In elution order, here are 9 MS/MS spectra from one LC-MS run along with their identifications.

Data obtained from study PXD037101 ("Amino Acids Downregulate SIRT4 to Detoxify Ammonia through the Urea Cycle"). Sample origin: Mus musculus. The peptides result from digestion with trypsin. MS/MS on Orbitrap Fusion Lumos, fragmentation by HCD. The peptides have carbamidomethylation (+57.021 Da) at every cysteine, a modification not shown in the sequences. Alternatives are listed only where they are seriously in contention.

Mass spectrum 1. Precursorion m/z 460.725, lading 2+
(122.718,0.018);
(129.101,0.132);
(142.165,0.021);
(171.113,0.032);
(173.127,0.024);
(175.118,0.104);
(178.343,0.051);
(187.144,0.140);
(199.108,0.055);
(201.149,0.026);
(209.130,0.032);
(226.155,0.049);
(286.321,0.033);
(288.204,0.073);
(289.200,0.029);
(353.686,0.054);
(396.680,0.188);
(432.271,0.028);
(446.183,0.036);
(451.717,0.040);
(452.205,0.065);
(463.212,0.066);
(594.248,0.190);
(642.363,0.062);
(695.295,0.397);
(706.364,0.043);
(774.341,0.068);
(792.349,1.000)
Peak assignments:
175.118 → y1 +R
463.212 → y3 +CQ
594.248 → y4 +M
695.295 → y5 +T
792.349 → y6 +P
396.680 → y6++
226.155 → b2 +KP
446.183 → y3-NH3
774.341 → y6-H2O
209.130 → b2-NH3
451.717 → prec-H2O++
171.113 → internal PT-CO
199.108 → internal PT
Proposed peptide: KPTMCQR
Posterior probability: 98%
From protein: Protein disulfide isomerase Creld2 (Creld2, Q9CYA0) | Location: 25-31 | Organism: Mus musculus | Order not fixed by the main ion series: C5-Q6

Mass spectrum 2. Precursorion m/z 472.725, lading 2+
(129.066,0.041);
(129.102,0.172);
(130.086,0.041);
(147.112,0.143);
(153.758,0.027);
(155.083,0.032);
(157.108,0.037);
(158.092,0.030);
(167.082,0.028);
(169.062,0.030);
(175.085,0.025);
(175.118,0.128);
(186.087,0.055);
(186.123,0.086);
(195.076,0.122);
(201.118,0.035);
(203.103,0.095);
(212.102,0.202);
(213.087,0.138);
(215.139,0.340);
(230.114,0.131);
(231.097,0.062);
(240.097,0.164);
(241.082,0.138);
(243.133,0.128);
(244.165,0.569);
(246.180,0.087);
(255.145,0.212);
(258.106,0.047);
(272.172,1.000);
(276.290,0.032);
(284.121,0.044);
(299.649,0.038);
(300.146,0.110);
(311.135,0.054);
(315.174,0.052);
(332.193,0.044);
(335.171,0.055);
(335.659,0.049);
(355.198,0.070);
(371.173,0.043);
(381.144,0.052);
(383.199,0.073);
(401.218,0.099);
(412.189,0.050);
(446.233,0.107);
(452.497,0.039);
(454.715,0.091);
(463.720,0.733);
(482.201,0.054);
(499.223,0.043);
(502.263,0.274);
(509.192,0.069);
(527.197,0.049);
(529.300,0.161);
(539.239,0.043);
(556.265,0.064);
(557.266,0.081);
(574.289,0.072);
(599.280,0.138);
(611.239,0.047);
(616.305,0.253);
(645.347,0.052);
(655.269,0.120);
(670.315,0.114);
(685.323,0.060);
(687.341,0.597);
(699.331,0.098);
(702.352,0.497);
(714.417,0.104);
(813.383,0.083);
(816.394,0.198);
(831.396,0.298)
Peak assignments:
175.118 → y1 +R
272.172 → y2 +P
401.218 → y3 +E
502.263 → y4 +T
616.305 → y5 +N
687.341 → y6 +A
816.394 → y7 +E
258.106 → b2 +QE
157.108 → y1-H2O
158.092 → y1-NH3
255.145 → y2-NH3
383.199 → y3-H2O
599.280 → y5-NH3
299.649 → y5-H2O++
300.146 → y5-NH3++
670.315 → y6-NH3
335.171 → y6-H2O++
335.659 → y6-NH3++
240.097 → b2-H2O
241.082 → b2-NH3
311.135 → b3-H2O
655.269 → b6-H2O
230.114 → a2
463.720 → prec-H2O++
186.087 → internal AN
203.103 → internal TE-CO
213.087 → internal TE-H2O
231.097 → internal TE
Proposed peptide: QEANTEPR
Posterior probability: 99%
From protein: Signal recognition particle subunit SRP68 (Srp68, Q8BMA6) | Location: 142-149 | Organism: Mus musculus | Order not fixed by the main ion series: none

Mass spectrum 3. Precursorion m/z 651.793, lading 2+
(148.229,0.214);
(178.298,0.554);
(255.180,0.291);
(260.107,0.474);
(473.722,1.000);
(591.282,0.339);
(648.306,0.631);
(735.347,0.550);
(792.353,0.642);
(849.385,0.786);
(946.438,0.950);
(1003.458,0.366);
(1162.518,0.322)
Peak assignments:
591.282 → y6
648.306 → y7 +G
735.347 → y8 +S
792.353 → y9 +G
849.385 → y10 +G
946.438 → y11 +P
473.722 → y11++
1003.458 → y12 +G
Proposed peptide: GGAGGGPGGSGGGSSQR
Posterior probability: 90%
From protein: Phosphofurin acidic cluster sorting protein 1 (Pacs1, Q8K212) | Location: 5-21 | Organism: Mus musculus | Order not fixed by the main ion series: G1-G5, G12-R17

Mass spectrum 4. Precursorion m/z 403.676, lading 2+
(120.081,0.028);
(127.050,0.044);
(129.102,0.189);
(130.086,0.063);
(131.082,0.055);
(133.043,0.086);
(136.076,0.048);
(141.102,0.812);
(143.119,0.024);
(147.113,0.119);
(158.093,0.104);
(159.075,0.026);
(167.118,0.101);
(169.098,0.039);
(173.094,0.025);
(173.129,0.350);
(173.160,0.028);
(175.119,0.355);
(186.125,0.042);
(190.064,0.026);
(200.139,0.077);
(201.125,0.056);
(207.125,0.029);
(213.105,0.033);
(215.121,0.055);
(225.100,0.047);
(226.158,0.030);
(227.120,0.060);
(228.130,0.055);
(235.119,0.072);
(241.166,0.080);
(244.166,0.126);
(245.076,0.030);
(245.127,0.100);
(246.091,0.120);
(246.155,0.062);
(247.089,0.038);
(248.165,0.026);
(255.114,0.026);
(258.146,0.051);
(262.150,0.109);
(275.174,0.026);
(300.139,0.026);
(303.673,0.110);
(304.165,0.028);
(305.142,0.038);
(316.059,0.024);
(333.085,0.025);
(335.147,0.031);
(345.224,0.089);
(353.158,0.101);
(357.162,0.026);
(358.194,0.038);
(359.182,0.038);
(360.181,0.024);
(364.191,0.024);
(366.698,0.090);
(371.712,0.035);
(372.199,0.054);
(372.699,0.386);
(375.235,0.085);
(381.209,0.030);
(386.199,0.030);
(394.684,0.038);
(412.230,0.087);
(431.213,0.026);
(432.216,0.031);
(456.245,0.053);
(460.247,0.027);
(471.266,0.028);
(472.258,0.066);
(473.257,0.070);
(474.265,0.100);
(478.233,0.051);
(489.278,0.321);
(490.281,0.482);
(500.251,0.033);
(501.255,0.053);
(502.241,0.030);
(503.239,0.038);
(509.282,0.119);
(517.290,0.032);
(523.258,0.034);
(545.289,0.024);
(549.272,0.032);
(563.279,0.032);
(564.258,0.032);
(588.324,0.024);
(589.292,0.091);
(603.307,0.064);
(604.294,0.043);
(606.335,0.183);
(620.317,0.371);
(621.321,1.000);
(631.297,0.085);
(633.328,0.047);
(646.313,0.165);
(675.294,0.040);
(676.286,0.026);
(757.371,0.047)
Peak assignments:
175.119 → y1 +R
246.155 → y2 +A
345.224 → y3 +V
474.265 → y4 +E
589.292 → y5 +D
646.313 → y6 +G
333.085 → b3 +CGD
158.093 → y1-NH3
133.043 → a1
190.064 → a2
Proposed peptide: CGDEVAR
Posterior probability: 90%
From protein: Phosphorylase b kinase regulatory subunit alpha, skeletal muscle isoform (Phka1, P18826) | Location: 657-663 | Organism: Mus musculus | Order not fixed by the main ion series: none

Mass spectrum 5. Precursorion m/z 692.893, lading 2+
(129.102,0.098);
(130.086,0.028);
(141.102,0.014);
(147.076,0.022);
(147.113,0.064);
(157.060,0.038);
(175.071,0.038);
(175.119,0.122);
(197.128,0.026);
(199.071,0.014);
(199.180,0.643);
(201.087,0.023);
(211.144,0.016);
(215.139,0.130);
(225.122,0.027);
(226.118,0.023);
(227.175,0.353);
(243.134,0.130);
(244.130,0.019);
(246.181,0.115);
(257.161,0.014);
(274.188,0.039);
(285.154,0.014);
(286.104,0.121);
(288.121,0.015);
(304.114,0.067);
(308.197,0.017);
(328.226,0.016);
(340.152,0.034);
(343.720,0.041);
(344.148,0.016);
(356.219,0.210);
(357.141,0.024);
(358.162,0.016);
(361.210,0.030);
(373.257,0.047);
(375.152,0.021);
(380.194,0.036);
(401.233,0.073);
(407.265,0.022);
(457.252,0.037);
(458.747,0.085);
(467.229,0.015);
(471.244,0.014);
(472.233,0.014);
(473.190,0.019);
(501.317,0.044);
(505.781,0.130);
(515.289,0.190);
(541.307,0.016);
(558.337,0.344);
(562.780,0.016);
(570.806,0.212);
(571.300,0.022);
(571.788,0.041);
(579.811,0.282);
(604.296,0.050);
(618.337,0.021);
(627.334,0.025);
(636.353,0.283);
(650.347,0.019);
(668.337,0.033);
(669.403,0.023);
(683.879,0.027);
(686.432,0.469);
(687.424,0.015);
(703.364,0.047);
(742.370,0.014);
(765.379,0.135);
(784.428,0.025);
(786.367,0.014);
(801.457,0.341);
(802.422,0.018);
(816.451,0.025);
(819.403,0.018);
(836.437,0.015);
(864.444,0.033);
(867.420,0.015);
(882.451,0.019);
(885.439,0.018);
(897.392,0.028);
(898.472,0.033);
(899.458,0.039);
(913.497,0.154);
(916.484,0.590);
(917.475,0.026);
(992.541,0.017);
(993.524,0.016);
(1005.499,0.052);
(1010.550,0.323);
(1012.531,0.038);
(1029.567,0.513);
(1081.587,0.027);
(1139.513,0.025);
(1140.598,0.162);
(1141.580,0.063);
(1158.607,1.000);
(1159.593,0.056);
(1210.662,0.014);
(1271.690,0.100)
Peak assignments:
175.119 → y1 +R
274.188 → y2 +V
373.257 → y3 +V
501.317 → y4 +Q
558.337 → y5 +G
686.432 → y6 +K
343.720 → y6++
801.457 → y7 +D
401.233 → y7++
916.484 → y8 +D
458.747 → y8++
1029.567 → y9 +L
515.289 → y9++
1158.607 → y10 +E
579.811 → y10++
1271.690 → y11 +I
636.353 → y11++
227.175 → b2 +II
356.219 → b3 +E
1012.531 → b9
1210.662 → b11 +VV
257.161 → y2-NH3
541.307 → y5-NH3
669.403 → y6-NH3
784.428 → y7-NH3
898.472 → y8-H2O
899.458 → y8-NH3
1140.598 → y10-H2O
1141.580 → y10-NH3
570.806 → y10-H2O++
571.300 → y10-NH3++
199.180 → a2
328.226 → a3
215.139 → internal IE-CO
225.122 → internal IE-H2O
243.134 → internal IE
244.130 → internal DK
285.154 → internal GQV
340.152 → internal ELD-H2O
344.148 → internal LDD
358.162 → internal ELD
471.244 → internal IELD
473.190 → internal ELDD
Proposed peptide: IIELDDKGQVVR
Posterior probability: 99%
From protein: Gamma-butyrobetaine dioxygenase (Bbox1, Q924Y0) | Location: 277-288 | Organism: Mus musculus | Order not fixed by the main ion series: none

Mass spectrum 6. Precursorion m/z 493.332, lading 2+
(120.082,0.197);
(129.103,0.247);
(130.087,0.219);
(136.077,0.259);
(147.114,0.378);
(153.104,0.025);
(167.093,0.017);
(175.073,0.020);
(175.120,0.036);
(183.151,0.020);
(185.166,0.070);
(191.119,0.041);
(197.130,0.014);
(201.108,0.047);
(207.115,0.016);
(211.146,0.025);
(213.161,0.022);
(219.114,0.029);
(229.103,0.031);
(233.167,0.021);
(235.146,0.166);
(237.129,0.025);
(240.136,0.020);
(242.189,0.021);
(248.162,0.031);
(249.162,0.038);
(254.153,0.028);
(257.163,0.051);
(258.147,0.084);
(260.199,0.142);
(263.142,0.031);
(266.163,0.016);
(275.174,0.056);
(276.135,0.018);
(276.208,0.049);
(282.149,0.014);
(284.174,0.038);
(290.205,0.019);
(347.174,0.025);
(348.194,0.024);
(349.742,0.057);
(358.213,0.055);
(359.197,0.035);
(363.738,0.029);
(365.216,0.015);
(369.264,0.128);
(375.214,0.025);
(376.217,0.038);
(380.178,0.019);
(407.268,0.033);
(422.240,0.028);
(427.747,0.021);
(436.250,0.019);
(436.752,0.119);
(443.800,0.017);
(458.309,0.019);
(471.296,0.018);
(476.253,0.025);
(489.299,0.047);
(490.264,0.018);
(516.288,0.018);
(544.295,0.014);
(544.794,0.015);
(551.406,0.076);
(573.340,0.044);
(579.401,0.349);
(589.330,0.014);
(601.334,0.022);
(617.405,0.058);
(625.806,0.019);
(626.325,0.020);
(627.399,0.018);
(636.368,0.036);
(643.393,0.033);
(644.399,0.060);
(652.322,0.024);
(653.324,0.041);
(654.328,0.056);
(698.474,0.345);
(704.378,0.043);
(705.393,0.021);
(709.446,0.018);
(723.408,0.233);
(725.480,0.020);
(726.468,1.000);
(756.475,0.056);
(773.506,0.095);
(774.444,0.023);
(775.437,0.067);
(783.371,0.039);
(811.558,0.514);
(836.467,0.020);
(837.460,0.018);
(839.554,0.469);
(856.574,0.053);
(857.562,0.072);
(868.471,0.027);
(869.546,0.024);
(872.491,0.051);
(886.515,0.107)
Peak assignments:
147.114 → y1 +K
260.199 → y2 +L
407.268 → y3 +F
617.405 → y5 +PL
773.506 → y6 +R
443.800 → y7++ +I
213.161 → b2 +VI
369.264 → b3 +R
579.401 → b5 +PL
290.205 → b5++
726.468 → b6 +F
363.738 → b6++
839.554 → b7 +L
129.103 → y1-H2O
130.087 → y1-NH3
242.189 → y2-H2O
756.475 → y6-NH3
709.446 → b6-NH3
185.166 → a2
551.406 → a5
698.474 → a6
811.558 → a7
183.151 → internal PL-CO
211.146 → internal PL
358.213 → internal PLF
120.082 → imm. F
Proposed peptide: VIRPLFLK
Posterior probability: 99%
From protein: Receptor expression-enhancing protein 6 (Reep6, Q9JM62) | Location: 139-146 | Organism: Mus musculus | Order not fixed by the main ion series: P4-L5

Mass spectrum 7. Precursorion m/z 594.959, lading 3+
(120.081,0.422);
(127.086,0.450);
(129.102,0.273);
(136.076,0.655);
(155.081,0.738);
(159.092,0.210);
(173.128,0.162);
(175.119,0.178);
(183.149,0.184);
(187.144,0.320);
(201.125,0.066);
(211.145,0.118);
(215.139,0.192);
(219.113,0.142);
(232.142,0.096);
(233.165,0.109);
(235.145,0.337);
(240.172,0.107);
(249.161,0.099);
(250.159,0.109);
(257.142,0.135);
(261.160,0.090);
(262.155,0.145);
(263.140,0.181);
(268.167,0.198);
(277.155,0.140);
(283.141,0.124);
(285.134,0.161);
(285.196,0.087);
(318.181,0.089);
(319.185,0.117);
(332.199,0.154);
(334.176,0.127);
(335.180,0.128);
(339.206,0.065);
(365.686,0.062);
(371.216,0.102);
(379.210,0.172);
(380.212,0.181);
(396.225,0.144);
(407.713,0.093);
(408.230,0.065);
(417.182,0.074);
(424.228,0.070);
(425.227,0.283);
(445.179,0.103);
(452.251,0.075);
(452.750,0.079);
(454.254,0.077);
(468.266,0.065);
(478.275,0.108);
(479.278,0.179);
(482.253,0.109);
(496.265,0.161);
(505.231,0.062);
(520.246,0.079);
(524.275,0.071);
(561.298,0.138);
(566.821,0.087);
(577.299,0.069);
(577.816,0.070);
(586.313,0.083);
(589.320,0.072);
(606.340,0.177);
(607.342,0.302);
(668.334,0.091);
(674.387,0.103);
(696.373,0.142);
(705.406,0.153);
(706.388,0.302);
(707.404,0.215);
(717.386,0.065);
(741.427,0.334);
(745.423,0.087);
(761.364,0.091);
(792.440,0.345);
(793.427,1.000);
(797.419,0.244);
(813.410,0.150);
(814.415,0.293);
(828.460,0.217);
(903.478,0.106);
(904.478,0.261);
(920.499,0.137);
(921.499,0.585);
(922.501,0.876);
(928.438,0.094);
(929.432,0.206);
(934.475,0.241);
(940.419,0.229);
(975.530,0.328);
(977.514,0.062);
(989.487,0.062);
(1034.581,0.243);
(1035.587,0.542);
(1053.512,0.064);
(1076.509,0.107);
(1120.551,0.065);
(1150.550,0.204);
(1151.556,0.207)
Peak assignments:
175.119 → y1 +R
262.155 → y2 +S
520.246 → y4 +EE
940.419 → y7 +FSW
1053.512 → y8 +L
1150.550 → y9 +P
285.134 → b2 +HF
365.686 → b6++
761.364 → b12++
257.142 → a2
120.081 → imm. F
136.076 → imm. Y
159.092 → imm. W
1151.556 → y9 iso1
Proposed peptide: HFGYKPLFSWEESR
Posterior probability: 90%
From protein: 3 beta-hydroxysteroid dehydrogenase type 7 (Hsd3b7, Q9EQC1) | Location: 341-354 | Organism: Mus musculus | Order not fixed by the main ion series: H1-F2, G3-K5, F8-W10

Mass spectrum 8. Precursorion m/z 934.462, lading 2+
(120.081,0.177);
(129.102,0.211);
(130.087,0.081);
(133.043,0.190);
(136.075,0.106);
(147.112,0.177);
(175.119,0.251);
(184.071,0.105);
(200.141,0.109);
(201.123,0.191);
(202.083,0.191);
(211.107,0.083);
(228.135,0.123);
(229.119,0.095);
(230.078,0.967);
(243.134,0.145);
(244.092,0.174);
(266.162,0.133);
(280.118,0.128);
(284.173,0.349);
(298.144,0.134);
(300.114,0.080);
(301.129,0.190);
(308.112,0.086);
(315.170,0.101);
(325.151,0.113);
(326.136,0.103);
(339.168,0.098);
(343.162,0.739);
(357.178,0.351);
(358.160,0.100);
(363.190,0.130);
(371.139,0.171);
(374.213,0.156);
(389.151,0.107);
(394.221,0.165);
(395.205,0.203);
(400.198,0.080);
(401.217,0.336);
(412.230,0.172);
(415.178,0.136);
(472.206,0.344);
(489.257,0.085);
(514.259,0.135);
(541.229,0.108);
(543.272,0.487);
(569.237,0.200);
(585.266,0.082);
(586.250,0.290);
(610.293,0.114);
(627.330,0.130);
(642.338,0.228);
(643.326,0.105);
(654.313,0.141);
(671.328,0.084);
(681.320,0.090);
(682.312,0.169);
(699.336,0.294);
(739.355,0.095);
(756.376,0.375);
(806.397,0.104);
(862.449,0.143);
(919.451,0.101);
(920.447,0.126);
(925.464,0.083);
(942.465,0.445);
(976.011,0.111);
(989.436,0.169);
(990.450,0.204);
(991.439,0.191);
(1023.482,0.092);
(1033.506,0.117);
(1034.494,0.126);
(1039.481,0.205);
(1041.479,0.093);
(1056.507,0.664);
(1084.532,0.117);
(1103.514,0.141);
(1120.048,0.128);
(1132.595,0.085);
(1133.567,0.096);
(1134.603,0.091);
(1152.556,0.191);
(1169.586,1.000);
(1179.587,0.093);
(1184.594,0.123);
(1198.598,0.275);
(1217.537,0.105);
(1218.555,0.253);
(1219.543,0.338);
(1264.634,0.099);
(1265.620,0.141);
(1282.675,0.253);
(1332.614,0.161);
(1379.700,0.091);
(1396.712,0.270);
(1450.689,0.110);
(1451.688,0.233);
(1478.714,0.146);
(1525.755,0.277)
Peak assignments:
147.112 → y1 +K
284.173 → y2 +H
412.230 → y3 +Q
543.272 → y4 +M
642.338 → y5 +V
756.376 → y6 +N
942.465 → y7 +W
1056.507 → y8 +N
1169.586 → y9 +L
1282.675 → y10 +I
1396.712 → y11 +N
1525.755 → y12 +E
230.078 → b2 +ND
343.162 → b3 +I
472.206 → b4 +E
586.250 → b5 +N
699.336 → b6 +I
129.102 → y1-H2O
130.087 → y1-NH3
266.162 → y2-H2O
394.221 → y3-H2O
395.205 → y3-NH3
739.355 → y6-NH3
1039.481 → y8-NH3
1152.556 → y9-NH3
1379.700 → y11-NH3
325.151 → b3-H2O
326.136 → b3-NH3
681.320 → b6-H2O
682.312 → b6-NH3
202.083 → a2
315.170 → a3
925.464 → prec-H2O++
200.141 → internal NI-CO
201.123 → internal DI-CO
228.135 → internal NI
229.119 → internal DI
243.134 → internal IE
244.092 → internal EN
301.129 → internal NW
339.168 → internal IEN-H2O
357.178 → internal IEN
358.160 → internal DIE
400.198 → internal WNV
Proposed peptide: NDIENILNWNVMQHK
Posterior probability: 99%
From protein: Cytoplasmic aconitate hydratase (Aco1, P28271) | Location: 58-72 | Organism: Mus musculus | Order not fixed by the main ion series: N1-D2

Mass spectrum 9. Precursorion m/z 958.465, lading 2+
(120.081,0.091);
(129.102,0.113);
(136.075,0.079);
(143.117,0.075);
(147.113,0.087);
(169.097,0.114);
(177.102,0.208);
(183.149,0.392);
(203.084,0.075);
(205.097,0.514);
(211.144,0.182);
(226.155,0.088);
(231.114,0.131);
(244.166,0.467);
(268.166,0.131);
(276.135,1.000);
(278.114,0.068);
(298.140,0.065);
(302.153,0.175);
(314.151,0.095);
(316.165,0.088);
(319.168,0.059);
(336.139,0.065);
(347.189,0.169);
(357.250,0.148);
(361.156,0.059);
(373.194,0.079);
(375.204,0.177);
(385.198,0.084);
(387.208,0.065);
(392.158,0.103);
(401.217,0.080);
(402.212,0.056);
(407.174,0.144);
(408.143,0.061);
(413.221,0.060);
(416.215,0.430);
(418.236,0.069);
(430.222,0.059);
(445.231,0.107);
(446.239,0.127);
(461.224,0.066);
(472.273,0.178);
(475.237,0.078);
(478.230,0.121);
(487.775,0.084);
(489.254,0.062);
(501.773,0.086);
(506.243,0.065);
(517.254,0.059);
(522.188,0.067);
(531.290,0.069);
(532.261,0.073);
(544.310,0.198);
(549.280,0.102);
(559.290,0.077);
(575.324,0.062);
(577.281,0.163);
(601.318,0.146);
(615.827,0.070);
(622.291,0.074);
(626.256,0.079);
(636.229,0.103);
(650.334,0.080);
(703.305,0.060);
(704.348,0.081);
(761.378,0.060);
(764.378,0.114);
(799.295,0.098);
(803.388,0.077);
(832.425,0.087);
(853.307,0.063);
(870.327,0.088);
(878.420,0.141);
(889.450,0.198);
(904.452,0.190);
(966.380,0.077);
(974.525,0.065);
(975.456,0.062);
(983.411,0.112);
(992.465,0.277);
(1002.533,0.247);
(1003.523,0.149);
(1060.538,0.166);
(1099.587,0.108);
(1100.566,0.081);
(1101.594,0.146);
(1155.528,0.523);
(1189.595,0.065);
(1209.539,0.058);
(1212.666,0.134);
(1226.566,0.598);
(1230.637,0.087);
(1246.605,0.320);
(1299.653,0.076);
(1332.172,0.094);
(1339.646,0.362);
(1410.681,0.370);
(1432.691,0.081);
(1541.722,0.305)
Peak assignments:
147.113 → y1 +K
244.166 → y2 +P
357.250 → y3 +L
472.273 → y4 +D
601.318 → y5 +E
764.378 → y6 +Y
878.420 → y7 +N
992.465 → y8 +N
1155.528 → y9 +Y
1226.566 → y10 +A
1339.646 → y11 +L
1410.681 → y12 +A
1541.722 → y13 +M
205.097 → b2 +GF
276.135 → b3 +A
375.204 → b4 +V
506.243 → b5 +M
577.281 → b6 +A
129.102 → y1-H2O
226.155 → y2-H2O
975.456 → y8-NH3
1209.539 → y10-NH3
177.102 → a2
549.280 → a6
183.149 → internal LP-CO
203.084 → internal MA
211.144 → internal LP
231.114 → internal VM
278.114 → internal YN
302.153 → internal AVM
387.208 → internal MALA
392.158 → internal YNN
120.081 → imm. F
136.075 → imm. Y
Proposed peptide: GFAVMALAYNNYEDLPK
Posterior probability: 99%
Order not fixed by the main ion series: G1-F2